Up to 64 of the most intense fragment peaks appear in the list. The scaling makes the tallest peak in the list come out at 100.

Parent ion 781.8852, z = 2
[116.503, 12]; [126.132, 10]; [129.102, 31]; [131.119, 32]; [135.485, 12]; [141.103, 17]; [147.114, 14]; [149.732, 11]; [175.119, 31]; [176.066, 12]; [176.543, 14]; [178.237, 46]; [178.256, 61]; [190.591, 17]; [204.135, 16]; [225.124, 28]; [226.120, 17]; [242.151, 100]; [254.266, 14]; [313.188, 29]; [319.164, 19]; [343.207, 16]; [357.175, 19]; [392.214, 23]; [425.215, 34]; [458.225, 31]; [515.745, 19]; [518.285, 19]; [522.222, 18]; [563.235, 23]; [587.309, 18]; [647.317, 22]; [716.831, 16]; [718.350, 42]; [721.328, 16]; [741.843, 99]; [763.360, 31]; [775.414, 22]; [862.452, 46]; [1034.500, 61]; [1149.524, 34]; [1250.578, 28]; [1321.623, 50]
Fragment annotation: 147.114 is y1 | 518.285 is y4 | 647.317 is y5 | 775.414 is y6 | 862.452 is y7 | 1034.500 is y9 | 1149.524 is y10 | 1250.578 is y11 | 1321.623 is y12 | 242.151 is b2 | 313.188 is b3 | 129.102 is y1-H2O | 716.831 is y13-NH3 2+ | 225.124 is b2-NH3
Rank 1: LQATN[+0.9840]GDSKELEEK 99%
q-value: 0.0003
Protein match: Pyruvate, phosphate dikinase (Moth_0607, Q2RKV2)
Organism: Moorella thermoacetica
Measured neutral mass: 1561.756 Da
Order not shown by the fragments: L1-Q2, G6-D7, L11-E13

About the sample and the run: This one is from Moorella thermoacetica ATCC 39073. Sample conditions: strain: ATCC 39073. The sample was digested using trypsin. Instrument: Orbitrap Fusion Lumos (fragmentation by HCD).